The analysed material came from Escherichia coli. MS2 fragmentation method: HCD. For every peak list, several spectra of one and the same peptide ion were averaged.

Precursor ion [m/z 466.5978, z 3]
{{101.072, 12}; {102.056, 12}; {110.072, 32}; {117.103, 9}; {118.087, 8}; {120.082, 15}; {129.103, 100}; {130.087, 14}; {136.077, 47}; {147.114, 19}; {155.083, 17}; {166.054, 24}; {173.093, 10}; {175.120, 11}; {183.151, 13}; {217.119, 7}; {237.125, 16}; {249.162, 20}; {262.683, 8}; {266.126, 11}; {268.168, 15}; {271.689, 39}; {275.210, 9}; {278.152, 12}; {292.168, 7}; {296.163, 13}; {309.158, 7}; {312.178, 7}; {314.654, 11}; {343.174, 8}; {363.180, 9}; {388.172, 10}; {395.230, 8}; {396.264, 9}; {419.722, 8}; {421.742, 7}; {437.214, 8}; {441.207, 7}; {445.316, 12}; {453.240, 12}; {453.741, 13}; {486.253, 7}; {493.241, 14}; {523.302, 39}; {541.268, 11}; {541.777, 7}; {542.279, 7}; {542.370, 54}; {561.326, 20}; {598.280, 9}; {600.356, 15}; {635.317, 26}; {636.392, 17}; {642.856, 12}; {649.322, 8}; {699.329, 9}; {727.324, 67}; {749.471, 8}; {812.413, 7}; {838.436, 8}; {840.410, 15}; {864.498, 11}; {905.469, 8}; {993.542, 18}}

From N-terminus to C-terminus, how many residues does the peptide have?
Number of residues: 11.

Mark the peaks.
y1+ at 147.114, y4+ at 523.302, y5+ at 636.392, y6+ at 749.471, y7+ at 864.498, y8+ at 993.542, y9++ at 561.326, y10++ at 642.856, b5+ at 649.322, y1-H2O+ at 129.103, y1-NH3+ at 130.087, a2+ at 249.162, int. KEDL at 486.253, imm(E) at 102.056, imm(Y) at 136.077

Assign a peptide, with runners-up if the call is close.
LYKEDLIYRGK [99%]

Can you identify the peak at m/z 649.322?
That's b5+ at m/z 649.322, in other words the first 5 residues (LYKED), charge 1+.

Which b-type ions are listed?
b5.